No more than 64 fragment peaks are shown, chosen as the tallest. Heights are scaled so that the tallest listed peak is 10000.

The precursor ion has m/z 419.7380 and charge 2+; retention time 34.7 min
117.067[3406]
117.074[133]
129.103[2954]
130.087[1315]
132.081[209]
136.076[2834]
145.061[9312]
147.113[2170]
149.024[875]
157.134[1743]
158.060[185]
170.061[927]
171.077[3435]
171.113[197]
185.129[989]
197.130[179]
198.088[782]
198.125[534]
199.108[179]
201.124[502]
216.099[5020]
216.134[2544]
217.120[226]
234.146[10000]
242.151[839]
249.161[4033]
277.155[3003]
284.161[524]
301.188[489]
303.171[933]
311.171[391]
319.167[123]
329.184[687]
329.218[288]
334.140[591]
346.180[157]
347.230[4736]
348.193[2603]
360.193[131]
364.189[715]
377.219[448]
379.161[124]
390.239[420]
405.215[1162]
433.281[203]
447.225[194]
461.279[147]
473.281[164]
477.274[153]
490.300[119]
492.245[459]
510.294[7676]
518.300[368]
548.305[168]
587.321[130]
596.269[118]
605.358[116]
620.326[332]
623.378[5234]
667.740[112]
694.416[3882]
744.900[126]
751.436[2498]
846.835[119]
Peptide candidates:
1. SGALYISK [0.99]
Intensity explained: 88%
Bond coverage: 7 of 7
Protein: CD48 antigen (CD48, P09326)
Position in protein: 91-98
Species: Homo sapiens
Measured neutral mass: 837.461 Da
Fragment matches: y1 = 147.11, y2 = 234.15, y3 = 347.23, y4 = 510.29, y5 = 623.38, y6 = 694.42, y7 = 751.44, b2 = 145.06, b3 = 216.10, b4 = 329.18, b5 = 492.25, y1-H2O = 129.10, y1-NH3 = 130.09, y2-H2O = 216.13, y2-NH3 = 217.12, y3-H2O = 329.22, b3-H2O = 198.09, b4-H2O = 311.17, b6-H2O = 587.32, a2 = 117.07, a4 = 301.19, int AL-CO = 157.13, int AL = 185.13, int IS = 201.12, int GAL = 242.15, int LY-CO = 249.16, int LY = 277.16, int YIS-H2O = 346.18, int ALY = 348.19, int YIS = 364.19, int LYI = 390.24, int GALY = 405.22, int ALYI = 461.28, int LYIS = 477.27, Imm-Y = 136.08

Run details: Sample from Homo sapiens. Ion dissociation was performed by HCD.